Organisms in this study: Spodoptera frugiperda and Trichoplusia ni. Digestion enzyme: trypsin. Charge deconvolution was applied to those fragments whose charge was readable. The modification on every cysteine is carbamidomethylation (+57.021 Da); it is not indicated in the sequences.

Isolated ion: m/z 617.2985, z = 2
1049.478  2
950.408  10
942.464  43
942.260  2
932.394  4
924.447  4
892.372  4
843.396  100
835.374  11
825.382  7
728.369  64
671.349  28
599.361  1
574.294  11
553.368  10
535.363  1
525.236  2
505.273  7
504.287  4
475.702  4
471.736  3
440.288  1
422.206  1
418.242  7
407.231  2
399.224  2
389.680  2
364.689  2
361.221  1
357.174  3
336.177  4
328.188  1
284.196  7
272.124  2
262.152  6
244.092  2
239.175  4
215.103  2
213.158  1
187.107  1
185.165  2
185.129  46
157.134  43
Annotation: 262.152 = y2+ | 361.221 = y3+ | 418.242 = y4+ | 505.273 = y5+ | 389.680 = y7++ | 835.374 = y8+ | 950.408 = y9+ | 475.702 = y9++ | 1049.478 = y10+ | 525.236 = y10++ | 185.129 = b2+ | 284.196 = b3+ | 399.224 = b4+ | 932.394 = y9-H2O+ | 157.134 = a2+ | 272.124 = internal-VDG | 328.188 = internal-LVD
Candidates:
#1 ALVDGP[Oxidation]CSGVSR: probable
Mods: oxidation on P6
Chemical formula: C49H84N16O19S
Theoretical neutral mass: 1232.5819 Da
Error: +0.4 ppm
Measured neutral mass: 1232.582 Da
Order not shown by the fragments: A1-L2, P6-C7, S11-R12